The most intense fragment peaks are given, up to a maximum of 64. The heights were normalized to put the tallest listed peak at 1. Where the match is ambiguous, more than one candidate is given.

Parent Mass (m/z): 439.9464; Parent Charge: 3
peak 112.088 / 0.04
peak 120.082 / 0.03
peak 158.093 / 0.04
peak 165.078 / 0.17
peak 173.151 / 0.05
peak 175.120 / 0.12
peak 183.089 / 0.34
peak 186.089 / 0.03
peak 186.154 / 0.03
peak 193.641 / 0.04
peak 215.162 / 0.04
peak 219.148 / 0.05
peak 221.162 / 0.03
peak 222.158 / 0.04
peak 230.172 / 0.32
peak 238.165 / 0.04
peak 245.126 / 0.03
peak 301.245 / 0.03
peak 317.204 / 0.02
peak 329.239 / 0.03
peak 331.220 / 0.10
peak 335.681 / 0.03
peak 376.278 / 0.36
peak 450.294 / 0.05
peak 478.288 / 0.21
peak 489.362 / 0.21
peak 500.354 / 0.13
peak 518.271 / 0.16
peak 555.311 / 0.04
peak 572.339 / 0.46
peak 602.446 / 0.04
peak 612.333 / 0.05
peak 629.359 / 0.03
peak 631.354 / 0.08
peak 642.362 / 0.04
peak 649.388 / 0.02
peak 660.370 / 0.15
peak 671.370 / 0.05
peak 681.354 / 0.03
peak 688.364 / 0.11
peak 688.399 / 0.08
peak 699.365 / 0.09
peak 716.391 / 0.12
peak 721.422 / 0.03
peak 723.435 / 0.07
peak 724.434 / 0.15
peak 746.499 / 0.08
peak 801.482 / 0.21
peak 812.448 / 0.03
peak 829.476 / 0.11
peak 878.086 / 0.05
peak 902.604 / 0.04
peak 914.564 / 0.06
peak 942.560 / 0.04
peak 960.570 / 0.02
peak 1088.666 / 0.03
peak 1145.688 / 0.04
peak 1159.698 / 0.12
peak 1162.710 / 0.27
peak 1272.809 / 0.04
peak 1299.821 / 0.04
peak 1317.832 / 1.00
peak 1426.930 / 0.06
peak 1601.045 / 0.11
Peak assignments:
* 1317.832 = p
* 572.339 = b3
* 376.278 = y1
* 230.172 = cleaved tag
* 801.482 = a6
* 489.362 = y2
* 716.391 = b5
* 829.476 = b6
* 699.365 = b5-NH3
* 688.399 = a5
* 746.499 = y5
* 914.564 = a7
* 612.333 = b4-NH3
* 942.560 = b7
* 193.641 = b1 2+
* 602.446 = y3
* 555.311 = b3-NH3
* 112.088 = immonium R-NH3
* 812.448 = b6-NH3
* 629.359 = b4
Best hit: [TMT6plex]-RADGSLIK[TMT6plex]
Conf.: 0.99
PTMs: a TMT 6/10/11-plex tag on the N-terminus and a TMT 6/10/11-plex tag on K8
Molecular formula: C52[13C]8H106N14[15N]2O16
Cleavages seen: 6 of 7
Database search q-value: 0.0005
Taxon: Cupriavidus necator
Stretches of unproven order: A2-D3

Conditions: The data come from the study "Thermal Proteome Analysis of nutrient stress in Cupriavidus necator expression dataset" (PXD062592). Sample source (organism): Cupriavidus necator H16. Recorded for this sample: strain: H16; material: cells. Proteolytic enzyme: trypsin. Instrument of acquisition: Q Exactive. These are deconvoluted peaks, so an ion of higher charge, the precursor included, can appear at its 1+ m/z.